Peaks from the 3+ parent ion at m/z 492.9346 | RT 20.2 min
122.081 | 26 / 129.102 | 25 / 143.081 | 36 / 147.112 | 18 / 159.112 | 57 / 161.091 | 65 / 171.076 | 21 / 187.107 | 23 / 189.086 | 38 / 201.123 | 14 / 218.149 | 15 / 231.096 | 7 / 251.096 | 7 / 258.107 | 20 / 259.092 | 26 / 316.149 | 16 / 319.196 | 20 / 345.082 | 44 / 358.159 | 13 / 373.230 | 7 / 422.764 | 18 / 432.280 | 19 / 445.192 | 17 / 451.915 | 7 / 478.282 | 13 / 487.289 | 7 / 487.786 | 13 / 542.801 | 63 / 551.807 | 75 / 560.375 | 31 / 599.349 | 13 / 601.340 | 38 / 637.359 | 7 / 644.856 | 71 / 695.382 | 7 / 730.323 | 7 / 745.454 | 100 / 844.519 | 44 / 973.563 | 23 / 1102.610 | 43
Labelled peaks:
129.102 y1-H2O
147.112 y1
159.112 int(SV-CO)
161.091 a2
171.076 b2-H2O
187.107 int(SV)
189.086 b2
201.123 y2-NH3
218.149 y2
231.096 int(EE-CO)
258.107 b3-H2O
259.092 int(EE)
316.149 int(SVE)
319.196 y3
358.159 int(VEE)
373.230 y7^2+
422.764 y8^2+
432.280 y4
445.192 int(SVEE)
478.282 y9-H2O^2+
487.289 y9^2+
542.801 y10-H2O^2+
551.807 y10^2+
560.375 y5
601.340 y11^2+
644.856 y12^2+
695.382 y13^2+
745.454 y7
844.519 y8
973.563 y9
1102.610 y10
Top candidate: STSVEEVGQKLTAK 0.99
Modified residues: none
Elemental formula: C62H109N17O24
Explained intensity: 86%
Measured neutral mass: 1475.782 Da

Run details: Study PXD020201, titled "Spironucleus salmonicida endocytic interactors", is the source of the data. Species: Spironucleus salmonicida. Recorded for this sample: extract: native anti-HA co-immunoprecipitation eluate. Cleaved with trypsin. Instrument = Orbitrap Fusion Lumos.